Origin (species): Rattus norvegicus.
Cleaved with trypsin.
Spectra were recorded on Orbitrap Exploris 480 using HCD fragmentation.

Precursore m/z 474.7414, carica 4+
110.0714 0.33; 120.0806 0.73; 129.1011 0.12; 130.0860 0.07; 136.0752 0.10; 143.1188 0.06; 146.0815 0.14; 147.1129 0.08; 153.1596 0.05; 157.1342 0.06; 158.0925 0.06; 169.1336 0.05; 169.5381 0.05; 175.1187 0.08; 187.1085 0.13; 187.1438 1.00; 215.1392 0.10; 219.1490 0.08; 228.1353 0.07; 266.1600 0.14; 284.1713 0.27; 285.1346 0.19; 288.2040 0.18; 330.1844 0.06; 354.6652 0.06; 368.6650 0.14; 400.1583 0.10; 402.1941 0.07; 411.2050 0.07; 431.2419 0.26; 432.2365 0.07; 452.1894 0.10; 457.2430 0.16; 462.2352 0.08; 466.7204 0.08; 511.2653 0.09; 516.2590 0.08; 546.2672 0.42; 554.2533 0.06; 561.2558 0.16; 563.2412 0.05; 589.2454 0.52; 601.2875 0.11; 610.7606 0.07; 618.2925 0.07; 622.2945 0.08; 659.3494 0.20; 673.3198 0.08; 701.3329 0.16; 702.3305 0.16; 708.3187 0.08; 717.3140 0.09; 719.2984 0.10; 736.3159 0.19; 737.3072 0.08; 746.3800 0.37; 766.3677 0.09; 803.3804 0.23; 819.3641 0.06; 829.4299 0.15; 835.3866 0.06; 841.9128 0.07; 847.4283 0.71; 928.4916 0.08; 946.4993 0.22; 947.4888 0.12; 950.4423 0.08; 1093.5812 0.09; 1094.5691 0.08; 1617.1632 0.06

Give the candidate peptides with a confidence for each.
TLNAHEHFVTSLDFHK, probability 99%

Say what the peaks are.
147.1129 [y1] | 284.1713 [y2] | 431.2419 [y3] | 546.2672 [y4] | 659.3494 [y5] | 330.1844 [y5 2+] | 746.3800 [y6] | 847.4283 [y7] | 946.4993 [y8] | 1093.5812 [y9] | 215.1392 [b2] | 803.3804 [b7] | 402.1941 [b7 2+] | 950.4423 [b8] | 129.1011 [y1-H2O] | 130.0860 [y1-NH3] | 266.1600 [y2-H2O] | 829.4299 [y7-H2O] | 928.4916 [y8-H2O] | 466.7204 [b8-H2O 2+] | 516.2590 [b9-H2O 2+] | 187.1438 [a2] | 228.1353 [internal-LN] | 285.1346 [internal-HF] | 400.1583 [internal-DFH] | 452.1894 [internal-NAHE] | 110.0714 [imm(H)] | 120.0806 [imm(F)]

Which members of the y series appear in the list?
y1, y2, y3, y4, y5, y6, y7, y8 and y9.